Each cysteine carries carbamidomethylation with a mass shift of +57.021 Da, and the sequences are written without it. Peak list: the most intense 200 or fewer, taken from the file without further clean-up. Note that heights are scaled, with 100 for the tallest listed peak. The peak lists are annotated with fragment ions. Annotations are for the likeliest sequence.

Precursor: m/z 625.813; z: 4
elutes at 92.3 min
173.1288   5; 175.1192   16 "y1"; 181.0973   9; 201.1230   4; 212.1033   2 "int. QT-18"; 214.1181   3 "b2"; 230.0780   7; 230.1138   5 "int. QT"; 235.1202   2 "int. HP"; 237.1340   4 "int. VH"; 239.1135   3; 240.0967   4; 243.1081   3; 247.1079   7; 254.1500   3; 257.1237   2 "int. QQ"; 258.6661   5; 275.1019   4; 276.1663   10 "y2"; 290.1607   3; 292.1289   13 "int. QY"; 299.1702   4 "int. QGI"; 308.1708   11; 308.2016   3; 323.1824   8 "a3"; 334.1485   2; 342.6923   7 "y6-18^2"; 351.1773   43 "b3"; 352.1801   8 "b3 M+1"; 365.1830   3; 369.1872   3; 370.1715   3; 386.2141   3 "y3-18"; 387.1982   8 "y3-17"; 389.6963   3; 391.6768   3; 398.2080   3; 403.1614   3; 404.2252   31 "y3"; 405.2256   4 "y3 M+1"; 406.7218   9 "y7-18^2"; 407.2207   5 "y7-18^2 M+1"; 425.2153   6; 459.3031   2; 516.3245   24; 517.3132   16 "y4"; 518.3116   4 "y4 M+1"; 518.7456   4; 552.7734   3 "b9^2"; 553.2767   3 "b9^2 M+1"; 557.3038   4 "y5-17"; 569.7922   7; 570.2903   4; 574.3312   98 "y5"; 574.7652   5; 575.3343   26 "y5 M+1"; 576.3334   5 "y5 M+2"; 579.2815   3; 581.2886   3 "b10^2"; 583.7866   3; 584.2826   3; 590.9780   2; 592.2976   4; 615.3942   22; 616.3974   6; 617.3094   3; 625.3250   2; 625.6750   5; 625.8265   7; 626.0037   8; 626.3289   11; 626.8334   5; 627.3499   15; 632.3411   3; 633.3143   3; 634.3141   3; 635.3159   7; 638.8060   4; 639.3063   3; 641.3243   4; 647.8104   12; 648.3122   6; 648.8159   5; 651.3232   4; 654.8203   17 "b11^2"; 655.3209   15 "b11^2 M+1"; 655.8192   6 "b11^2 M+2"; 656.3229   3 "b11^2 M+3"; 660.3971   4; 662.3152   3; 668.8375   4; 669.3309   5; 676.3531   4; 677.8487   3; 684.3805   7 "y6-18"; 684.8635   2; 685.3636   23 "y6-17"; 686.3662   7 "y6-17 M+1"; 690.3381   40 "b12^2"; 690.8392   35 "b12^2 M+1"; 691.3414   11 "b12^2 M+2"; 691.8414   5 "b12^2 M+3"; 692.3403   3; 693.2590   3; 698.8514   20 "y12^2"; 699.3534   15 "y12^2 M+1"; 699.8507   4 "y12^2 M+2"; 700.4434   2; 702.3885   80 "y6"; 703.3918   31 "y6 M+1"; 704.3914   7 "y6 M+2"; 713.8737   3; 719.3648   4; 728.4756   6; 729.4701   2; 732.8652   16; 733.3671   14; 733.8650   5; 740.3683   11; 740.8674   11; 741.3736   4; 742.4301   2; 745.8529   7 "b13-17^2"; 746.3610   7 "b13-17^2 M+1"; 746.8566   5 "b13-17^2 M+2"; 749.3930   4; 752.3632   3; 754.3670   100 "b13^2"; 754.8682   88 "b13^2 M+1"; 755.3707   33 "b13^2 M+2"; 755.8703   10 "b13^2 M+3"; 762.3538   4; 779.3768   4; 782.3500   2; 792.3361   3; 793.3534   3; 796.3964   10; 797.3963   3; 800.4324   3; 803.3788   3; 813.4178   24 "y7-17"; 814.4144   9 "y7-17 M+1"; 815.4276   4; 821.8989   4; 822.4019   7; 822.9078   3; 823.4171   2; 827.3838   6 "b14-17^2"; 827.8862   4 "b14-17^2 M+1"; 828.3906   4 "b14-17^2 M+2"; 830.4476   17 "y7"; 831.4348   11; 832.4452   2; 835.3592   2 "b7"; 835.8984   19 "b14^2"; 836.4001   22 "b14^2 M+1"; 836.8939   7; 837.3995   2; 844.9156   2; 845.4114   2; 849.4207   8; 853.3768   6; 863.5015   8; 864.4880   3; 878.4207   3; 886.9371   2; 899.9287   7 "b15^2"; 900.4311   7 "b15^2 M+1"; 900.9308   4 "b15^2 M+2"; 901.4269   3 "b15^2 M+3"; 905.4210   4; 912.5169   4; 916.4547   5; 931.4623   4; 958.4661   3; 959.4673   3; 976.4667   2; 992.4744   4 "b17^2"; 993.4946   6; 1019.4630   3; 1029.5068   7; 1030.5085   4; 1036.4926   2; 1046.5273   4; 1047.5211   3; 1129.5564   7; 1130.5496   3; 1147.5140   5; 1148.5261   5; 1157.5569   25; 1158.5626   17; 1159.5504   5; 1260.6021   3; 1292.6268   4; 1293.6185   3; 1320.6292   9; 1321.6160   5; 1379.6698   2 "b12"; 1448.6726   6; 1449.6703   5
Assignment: [Carbamyl]-AVHPEEELRGFAQYQQGIQTR
Certainty: likely, 70%
Alternatives: another sequence or form (long shot, 30%)

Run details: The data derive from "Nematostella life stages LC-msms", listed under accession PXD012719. Species: Nematostella vectensis. The proteins underwent trypsin digestion. The fragmentation method was HCD, and the measurements were made on Q Exactive.